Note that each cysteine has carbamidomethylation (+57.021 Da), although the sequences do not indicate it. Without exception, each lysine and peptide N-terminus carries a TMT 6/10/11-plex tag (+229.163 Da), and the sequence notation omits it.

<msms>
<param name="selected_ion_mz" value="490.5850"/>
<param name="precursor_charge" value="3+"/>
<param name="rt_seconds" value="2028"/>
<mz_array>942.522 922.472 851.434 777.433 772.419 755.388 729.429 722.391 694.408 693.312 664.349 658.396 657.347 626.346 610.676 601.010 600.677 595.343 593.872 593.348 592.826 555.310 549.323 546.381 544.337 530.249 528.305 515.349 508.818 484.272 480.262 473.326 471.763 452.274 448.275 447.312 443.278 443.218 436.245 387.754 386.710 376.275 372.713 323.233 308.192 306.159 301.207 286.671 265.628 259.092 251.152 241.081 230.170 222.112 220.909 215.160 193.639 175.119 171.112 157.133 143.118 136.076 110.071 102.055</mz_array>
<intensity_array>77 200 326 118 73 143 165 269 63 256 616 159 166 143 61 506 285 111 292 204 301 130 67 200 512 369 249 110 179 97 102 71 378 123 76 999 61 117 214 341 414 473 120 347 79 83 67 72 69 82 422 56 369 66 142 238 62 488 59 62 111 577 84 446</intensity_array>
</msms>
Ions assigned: {"175.119": "y1 +R", "306.159": "y2 +M", "443.218": "y3 +H", "222.112": "y3++", "530.249": "y4 +S", "265.628": "y4++", "693.312": "y5 +Y", "301.207": "b1 +A", "448.275": "b2 +F", "549.323": "b3 +T", "664.349": "b4 +D", "777.433": "b5 +L", "110.071": "immonium H", "136.076": "immonium Y", "230.170": "whole tag"}
Call: AFTDLYSHMR
Posterior probability: 99%
Competing matches: none found
Mods: only the fixed ones; Formula: C63[13C]4H101N16[15N]O18S; Calculated monoisotopic mass: 1468.7336 Da; Error: -0.3 ppm; Cleavages seen: 9 of 9; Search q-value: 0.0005; From protein: N-acetyltransferase (DQK91_07260, A0A6P1ZIR3); Precursor neutral mass: 1468.733 Da
Further peaks fit a co-eluting peptide: YSIEEAVAK, 3+, precursor 489.95. Ions: y1 376.275, y2 447.312, b2 480.262, y3 546.381, b3 593.348, b4 722.391, b5 851.434, b6 922.472

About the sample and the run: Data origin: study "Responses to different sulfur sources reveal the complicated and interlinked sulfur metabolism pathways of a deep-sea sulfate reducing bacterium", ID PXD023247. The sample under study is from Oceanidesulfovibrio marinus. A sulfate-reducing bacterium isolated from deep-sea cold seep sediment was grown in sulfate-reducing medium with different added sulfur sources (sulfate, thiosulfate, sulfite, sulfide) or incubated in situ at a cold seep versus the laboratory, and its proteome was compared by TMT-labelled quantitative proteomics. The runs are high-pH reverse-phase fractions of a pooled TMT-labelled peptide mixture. Peptides were generated by digestion with trypsin. Tandem mass spectra were obtained on Q Exactive Plus by means of HCD fragmentation.